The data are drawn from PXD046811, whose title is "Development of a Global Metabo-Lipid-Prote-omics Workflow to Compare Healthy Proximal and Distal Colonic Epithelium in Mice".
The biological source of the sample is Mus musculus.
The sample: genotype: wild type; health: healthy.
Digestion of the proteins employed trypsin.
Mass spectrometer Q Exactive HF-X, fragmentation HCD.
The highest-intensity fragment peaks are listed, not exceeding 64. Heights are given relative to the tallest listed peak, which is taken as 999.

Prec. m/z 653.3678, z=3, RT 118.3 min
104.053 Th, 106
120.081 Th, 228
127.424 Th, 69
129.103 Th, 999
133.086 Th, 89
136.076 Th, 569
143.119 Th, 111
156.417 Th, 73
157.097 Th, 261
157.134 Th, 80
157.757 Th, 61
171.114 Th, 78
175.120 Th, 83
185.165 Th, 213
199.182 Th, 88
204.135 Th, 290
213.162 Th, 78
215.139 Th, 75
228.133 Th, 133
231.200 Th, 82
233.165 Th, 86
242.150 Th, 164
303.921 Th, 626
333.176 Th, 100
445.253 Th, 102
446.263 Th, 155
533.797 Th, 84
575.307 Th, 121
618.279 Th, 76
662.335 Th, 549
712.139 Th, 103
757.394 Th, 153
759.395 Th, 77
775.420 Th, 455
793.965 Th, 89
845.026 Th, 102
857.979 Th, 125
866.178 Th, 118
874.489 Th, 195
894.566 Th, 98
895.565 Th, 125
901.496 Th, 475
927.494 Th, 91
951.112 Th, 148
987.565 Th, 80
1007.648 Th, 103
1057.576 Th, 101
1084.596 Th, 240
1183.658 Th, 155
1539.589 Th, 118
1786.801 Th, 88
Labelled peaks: 204.135 y2 +GK, 333.176 y3 +E, 446.263 y4 +L, 575.307 y5 +E, 662.335 y6 +S, 775.420 y7 +I, 874.489 y8 +V, 987.565 y9 +L, 857.979 y15²⁺, 901.496 y16²⁺ +S, 157.097 b2 +GV, 757.394 b7, 1084.596 b10 +LTL, 1183.658 b11 +V, 533.797 b10-H2O²⁺, 129.103 a2, 185.165 internal-LV-CO, 213.162 internal-LV, 215.139 internal-LT
Proposed peptide: GVSELDRLTLVISELEGK
P(correct): 99%
Mods: none
Chemical formula: C85H148N22O30
Precursor mass error: +4.3 ppm
Backbone bonds with an ion: 11 of 17
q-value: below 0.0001
From protein: Tripartite motif-containing protein 26 (Trim26, Q99PN3)
Protein's organism: Mus musculus
Measured neutral mass: 1957.082 Da